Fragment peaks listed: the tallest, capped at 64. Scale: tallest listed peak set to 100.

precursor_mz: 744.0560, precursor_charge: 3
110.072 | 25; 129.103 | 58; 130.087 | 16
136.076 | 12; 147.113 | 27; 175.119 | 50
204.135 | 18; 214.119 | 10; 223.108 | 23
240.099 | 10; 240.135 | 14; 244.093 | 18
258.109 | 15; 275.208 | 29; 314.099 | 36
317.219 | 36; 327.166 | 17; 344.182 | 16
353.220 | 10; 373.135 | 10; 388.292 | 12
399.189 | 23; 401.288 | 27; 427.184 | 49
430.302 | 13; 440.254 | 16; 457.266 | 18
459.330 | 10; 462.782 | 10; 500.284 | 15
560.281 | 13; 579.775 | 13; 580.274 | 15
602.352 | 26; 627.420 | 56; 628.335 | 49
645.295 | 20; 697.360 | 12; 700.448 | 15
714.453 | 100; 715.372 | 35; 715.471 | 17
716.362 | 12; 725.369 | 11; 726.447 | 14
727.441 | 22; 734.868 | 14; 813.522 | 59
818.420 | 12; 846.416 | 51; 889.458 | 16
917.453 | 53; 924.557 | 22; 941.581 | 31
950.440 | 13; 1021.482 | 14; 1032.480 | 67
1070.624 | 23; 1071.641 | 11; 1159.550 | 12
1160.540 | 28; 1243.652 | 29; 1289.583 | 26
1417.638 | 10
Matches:
1. TRELQSMADQEQVSPAAIKK, probability 99%
PTMs: none
Theoretical neutral mass: 2229.1423 Da
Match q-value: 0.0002
Source protein: Pyrroline-5-carboxylate reductase 1, mitochondrial (PYCR1, P32322)
Residues: 265-284
Species: Homo sapiens
Observed mass: 2229.146 Da
Order not shown by the fragments: T1-L4, Q5-S6, P15-A16
Peak annotations: 147.113 y1 +K, 275.208 y2 +K, 388.292 y3 +I, 459.330 y4 +A, 627.420 y6 +PA, 714.453 y7 +S, 813.522 y8 +V, 941.581 y9 +Q, 1070.624 y10 +E, 500.284 b4, 715.372 b6 +QS, 846.416 b7 +M, 917.453 b8 +A, 1032.480 b9 +D, 1160.540 b10 +Q, 1289.583 b11 +E, 645.295 b11++, 1417.638 b12 +Q, 129.103 y1-H2O, 130.087 y1-NH3, 924.557 y9-NH3, 462.782 y9-NH3++, 697.360 b6-H2O, 818.420 a7, 889.458 a8, 240.099 internal QE-H2O, 240.135 internal PAA, 244.093 internal DQ, 258.109 internal QE, 327.166 internal SPAA, 353.220 internal PAAI, 373.135 internal DQE

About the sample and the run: The sample under study is from Homo sapiens. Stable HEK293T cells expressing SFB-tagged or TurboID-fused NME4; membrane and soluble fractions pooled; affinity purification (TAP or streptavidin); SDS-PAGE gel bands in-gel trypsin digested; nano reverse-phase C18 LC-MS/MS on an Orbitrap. The sample: strain: HEK293T; material: cells; treatment: bait: NME4. The proteins were cleaved with trypsin. Setup: Q Exactive HF, HCD.